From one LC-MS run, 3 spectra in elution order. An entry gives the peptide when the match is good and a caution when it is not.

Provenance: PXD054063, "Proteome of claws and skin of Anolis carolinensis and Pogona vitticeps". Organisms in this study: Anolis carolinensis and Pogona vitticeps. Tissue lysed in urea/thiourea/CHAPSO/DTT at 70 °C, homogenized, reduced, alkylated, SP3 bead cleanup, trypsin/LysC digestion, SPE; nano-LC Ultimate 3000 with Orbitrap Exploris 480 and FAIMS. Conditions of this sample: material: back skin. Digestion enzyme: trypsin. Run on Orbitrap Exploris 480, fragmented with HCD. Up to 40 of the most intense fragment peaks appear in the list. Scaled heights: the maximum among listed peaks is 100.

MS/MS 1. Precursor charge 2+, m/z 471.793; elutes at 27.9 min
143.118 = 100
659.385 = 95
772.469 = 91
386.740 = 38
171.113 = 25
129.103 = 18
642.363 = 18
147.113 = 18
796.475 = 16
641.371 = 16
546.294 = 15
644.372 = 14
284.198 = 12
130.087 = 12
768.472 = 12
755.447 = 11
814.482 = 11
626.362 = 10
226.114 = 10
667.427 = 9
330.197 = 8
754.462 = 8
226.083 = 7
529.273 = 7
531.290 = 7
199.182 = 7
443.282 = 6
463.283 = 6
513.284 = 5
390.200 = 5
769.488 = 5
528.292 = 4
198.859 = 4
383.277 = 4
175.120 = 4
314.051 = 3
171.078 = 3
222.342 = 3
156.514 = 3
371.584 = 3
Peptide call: GLILRNEK, 0.98
Formula: C41H75N13O12; Residues whose order the peaks leave open: none
Fragment ions: 143.118 is a2, 659.385 is y5, 772.469 is y6, 386.740 is y6 2+, 171.113 is b2, 129.103 is y1-H2O, 642.363 is y5-NH3, 147.113 is y1, 796.475 is b7, 641.371 is y5-H2O, 546.294 is y4, 284.198 is b3, 130.087 is y1-NH3, 768.472 is a7, 755.447 is y6-NH3, 667.427 is b6, 330.197 is y5 2+, 754.462 is y6-H2O, 529.273 is y4-NH3, 443.282 is y7 2+, 463.283 is precursor-NH3 2+, 390.200 is y3, 528.292 is y4-H2O, 383.277 is internal ILR

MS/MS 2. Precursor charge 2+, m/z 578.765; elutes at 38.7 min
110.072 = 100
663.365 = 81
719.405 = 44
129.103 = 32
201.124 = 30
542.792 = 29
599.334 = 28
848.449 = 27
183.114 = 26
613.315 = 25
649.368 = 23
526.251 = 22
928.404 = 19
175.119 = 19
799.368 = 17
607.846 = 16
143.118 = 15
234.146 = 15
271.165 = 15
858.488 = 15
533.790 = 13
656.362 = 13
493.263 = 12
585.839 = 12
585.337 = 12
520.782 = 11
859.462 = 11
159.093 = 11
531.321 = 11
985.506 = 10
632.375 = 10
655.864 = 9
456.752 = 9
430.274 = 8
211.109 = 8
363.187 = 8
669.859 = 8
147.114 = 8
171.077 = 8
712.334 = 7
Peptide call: EVESWYESK, 0.99
Formula: C52H73N11O19; Residues whose order the peaks leave open: E1-V2
Fragment ions: 129.103 is y1-H2O, 201.124 is a2, 526.251 is y4, 928.404 is y7, 799.368 is y6, 234.146 is y2, 159.093 is imm W, 211.109 is b2-H2O, 363.187 is y3, 147.114 is y1, 712.334 is y5

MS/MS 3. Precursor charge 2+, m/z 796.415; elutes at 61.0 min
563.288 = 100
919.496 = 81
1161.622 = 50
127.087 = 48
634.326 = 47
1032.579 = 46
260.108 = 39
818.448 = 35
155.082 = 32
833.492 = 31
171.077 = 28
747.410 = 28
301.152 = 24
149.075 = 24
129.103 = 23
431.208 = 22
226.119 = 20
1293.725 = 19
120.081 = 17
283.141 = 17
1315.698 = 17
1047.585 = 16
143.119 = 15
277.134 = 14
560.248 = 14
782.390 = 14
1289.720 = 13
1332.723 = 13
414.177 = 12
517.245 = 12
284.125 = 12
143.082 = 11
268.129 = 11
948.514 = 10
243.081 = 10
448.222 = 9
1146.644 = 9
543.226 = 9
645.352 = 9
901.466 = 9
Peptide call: TSIEEIRQEAC[+57.0215]KK, 0.50
Fragment ions: 919.496 is y7, 1161.622 is y9, 1032.579 is y8, 171.077 is b2-H2O, 129.103 is y1-H2O, 431.208 is b4, 901.466 is y7-H2O